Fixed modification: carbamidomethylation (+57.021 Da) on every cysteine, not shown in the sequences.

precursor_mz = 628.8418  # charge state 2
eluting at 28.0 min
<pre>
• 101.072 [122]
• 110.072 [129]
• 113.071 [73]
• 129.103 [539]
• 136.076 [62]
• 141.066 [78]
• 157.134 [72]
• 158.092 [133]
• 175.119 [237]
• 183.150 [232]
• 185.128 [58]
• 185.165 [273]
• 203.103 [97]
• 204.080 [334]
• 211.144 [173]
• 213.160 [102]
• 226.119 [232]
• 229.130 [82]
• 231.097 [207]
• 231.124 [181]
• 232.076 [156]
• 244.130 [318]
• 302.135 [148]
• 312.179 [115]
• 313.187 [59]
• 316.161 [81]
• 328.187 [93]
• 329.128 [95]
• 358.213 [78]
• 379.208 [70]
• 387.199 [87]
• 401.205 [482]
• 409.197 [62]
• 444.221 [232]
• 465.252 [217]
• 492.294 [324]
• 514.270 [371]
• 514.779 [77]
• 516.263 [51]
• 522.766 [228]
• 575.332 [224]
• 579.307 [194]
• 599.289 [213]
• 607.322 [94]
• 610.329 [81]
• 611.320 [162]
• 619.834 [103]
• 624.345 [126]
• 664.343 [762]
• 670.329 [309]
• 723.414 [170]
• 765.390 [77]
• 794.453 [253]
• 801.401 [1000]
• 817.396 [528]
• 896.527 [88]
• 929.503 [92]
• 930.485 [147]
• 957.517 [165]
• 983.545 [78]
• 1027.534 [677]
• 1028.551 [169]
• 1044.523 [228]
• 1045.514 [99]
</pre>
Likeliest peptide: VLDKHGDIFGR
How sure: 0.99
Chemical formula: C56H89N17O16 | Source protein: Ryanodine receptor 1 (Ryr1, E9PZQ0) | Position in protein: 4722-4732 | Protein's organism: Mus musculus
Labelled peaks: H immonium (110.072) | y1-NH3 (158.092) | y1 (175.119) | a2 (185.165) | b2 (213.160) | b3 (328.187) | y3 (379.208) | y7++ (401.205) | y8++ (465.252) | y4 (492.294) | y9++ (522.766) | b5-H2O (575.332) | y10++ (579.307) | y5 (607.322) | precursor-H2O++ (619.834) | y6 (664.343) | b7 (765.390) | y7 (801.401) | y8 (929.503) | y9 (1044.523)
Probably co-isolated: CAPLFAGTEHR (2+), giving b2 (232.076) | y2 (312.179) | b3 (329.128) | y5 (599.289) | y6 (670.329) | y7 (817.396) | y8 (930.485) | y9 (1027.534)

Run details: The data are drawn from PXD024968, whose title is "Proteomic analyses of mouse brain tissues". The sample under study is from Mus musculus. The sample was digested using trypsin. Measured on Q Exactive HF (HCD).